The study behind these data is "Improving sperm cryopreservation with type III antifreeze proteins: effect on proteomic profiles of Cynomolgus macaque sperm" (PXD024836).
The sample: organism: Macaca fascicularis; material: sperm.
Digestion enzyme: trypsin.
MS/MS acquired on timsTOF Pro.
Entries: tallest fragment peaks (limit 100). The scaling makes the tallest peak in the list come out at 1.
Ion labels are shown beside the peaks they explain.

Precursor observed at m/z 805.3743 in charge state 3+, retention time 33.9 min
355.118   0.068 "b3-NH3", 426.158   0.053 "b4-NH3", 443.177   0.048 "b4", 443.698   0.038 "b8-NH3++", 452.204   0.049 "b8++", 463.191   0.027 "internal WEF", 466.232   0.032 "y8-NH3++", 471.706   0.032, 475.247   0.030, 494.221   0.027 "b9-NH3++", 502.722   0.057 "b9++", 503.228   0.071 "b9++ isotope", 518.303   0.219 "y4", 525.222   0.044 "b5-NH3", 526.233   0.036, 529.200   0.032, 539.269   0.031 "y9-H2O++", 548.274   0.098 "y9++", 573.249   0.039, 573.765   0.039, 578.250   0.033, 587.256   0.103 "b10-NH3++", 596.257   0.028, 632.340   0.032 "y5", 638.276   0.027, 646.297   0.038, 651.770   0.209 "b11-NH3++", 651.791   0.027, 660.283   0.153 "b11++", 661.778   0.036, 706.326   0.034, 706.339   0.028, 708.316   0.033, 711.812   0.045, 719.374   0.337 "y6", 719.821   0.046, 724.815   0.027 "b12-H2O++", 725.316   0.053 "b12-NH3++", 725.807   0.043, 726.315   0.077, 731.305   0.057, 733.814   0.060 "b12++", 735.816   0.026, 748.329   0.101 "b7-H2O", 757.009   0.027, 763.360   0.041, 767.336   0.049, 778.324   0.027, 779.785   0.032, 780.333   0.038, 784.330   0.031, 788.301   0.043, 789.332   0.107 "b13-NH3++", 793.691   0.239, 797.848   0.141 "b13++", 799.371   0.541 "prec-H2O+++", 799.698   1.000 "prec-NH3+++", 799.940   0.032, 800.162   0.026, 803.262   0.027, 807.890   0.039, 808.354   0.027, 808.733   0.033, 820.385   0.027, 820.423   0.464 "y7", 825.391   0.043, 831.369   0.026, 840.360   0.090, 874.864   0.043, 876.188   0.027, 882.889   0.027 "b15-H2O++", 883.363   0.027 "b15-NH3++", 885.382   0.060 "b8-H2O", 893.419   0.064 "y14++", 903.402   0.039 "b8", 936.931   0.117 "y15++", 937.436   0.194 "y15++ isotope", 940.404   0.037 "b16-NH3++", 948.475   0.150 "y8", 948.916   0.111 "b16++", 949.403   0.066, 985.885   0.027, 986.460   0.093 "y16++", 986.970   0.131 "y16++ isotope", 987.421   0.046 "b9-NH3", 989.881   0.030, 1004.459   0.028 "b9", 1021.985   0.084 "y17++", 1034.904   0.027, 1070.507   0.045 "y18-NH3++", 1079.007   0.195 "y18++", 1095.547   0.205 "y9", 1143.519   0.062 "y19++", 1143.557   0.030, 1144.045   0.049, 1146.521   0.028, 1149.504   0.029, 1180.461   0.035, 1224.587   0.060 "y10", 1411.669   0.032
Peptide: QENAVSHHTWEFQTSNPVFR, probability 99%
Modified residues: none; Theoretical neutral mass: 2413.1200 Da; Precursor mass error: -7.8 ppm; Bond coverage: 15 of 19; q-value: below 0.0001; Order not fixed by the main ion series: P17-R20